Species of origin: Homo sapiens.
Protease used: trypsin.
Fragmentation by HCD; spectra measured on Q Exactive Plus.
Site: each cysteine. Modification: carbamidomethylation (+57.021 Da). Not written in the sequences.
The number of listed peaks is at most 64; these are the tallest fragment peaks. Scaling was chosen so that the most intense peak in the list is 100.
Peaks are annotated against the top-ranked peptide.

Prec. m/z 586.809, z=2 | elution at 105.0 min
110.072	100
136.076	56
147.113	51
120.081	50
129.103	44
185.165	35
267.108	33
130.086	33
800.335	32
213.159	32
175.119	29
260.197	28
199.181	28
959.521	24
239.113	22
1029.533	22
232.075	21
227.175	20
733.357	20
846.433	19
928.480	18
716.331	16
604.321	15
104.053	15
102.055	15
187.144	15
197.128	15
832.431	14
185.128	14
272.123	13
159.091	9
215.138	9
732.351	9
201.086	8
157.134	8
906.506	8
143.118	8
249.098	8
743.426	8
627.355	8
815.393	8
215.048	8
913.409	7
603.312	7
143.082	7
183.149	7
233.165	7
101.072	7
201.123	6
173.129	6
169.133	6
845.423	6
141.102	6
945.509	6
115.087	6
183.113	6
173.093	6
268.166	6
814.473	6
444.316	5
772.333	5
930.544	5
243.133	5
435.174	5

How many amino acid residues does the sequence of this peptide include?
Number of residues: 9.

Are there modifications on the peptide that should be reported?
None.

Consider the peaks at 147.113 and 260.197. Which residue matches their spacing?
The two peaks differ by 113.084; this matches leucine or isoleucine (L/I), residue mass 113.084.

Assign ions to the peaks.
102.055: immonium E
110.072: immonium H
120.081: immonium F
129.103: y1-H2O
130.086: y1-NH3
147.113: y1
159.091: immonium W
239.113: a2
249.098: b2-H2O
260.197: y2
267.108: b2
435.174: b3-H2O
444.316: y4
800.335: b6
906.506: y7

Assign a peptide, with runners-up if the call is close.
HEWFEAILK (high, 99%)

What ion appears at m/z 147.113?
m/z 147.113, ion y1, the last residue (K), charge 1+.

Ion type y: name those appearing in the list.
y1, y2, y4 and y7.

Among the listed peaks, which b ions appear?
b2 and b6.

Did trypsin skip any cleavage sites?
Zero missed sites.